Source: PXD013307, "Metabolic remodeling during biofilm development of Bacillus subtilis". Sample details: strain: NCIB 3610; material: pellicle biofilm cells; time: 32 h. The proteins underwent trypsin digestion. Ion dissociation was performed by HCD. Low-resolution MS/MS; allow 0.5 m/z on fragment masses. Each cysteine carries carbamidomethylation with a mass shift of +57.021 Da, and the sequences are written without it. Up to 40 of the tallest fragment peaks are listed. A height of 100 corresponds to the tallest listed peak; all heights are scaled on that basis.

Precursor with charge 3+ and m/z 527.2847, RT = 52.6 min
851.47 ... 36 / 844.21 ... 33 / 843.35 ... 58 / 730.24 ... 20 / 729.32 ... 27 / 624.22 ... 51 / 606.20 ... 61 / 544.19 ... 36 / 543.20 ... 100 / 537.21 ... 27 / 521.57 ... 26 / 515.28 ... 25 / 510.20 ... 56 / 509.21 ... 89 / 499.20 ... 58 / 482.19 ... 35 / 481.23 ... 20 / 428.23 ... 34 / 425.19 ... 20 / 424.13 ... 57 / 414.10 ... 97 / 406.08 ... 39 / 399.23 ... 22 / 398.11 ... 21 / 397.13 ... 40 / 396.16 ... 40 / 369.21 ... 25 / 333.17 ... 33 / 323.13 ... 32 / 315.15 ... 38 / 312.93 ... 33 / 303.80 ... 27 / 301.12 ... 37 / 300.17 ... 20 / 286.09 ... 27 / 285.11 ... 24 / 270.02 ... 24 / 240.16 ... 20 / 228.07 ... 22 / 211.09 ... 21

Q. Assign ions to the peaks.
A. {"y(4)": 543.20, "y(6)": 843.35, "b(4)": 424.13, "b(6) or b(11)^2": 624.22, "b(4)-H2O": 406.08, "y(2)-H2O": 315.15, "b(8)": 851.47, "y(4) 13C": 544.19, "y(3)-H2O": 428.23, "y(6) 13C": 844.21, "y(2)": 333.17, "b(6)^2": 312.93, "b(3)": 323.13, "b(5)": 537.21, "b(6)-H2O^2": 303.80, "y(5)": 729.32, "prec-H2O^3": 521.57, "b(7)^2": 369.21, "b(4) 13C": 425.19}

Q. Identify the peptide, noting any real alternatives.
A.
1. HGQTLSINWPLWK | 99%

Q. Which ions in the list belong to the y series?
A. y2, y4, y5 and y6.

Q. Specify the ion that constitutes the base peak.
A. The peak at m/z 543.20 is assigned to y(4), which represents the last 4 residues (PLWK), charge 1+.

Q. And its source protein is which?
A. Polyketide synthase PksN (pksN, O31782), residues 3852 to 3864.

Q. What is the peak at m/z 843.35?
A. The ion y(6) accounts for m/z 843.35: the last 6 residues (NWPLWK), charge 1+.